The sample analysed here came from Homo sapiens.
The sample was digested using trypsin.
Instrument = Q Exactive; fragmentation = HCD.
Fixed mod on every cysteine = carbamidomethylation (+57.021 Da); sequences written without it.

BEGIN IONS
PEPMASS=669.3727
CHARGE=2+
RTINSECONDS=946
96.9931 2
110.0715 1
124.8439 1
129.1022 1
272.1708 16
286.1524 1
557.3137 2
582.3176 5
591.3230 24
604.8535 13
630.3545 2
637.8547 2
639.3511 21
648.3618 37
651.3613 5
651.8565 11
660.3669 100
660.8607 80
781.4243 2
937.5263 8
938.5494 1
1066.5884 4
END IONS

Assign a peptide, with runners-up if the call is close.
ERLRPEREPR [0.99]

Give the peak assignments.
y2 (272.1708) | b2 (286.1524) | y4 (557.3137) | b9²⁺ (582.3176) | y9²⁺ (604.8535) | parent-H2O²⁺ (660.3669) | parent-NH3²⁺ (660.8607) | b6 (781.4243) | b7 (937.5263) | b8 (1066.5884)

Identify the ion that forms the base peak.
That peak, m/z 660.3669, is parent-H2O²⁺: the whole peptide after loss of water.

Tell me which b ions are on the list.
b2, b6, b7, b8 and b9.

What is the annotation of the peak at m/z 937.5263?
m/z: 937.5263 | Ion: b7 | Description: the first 7 residues (ERLRPER), charge 1+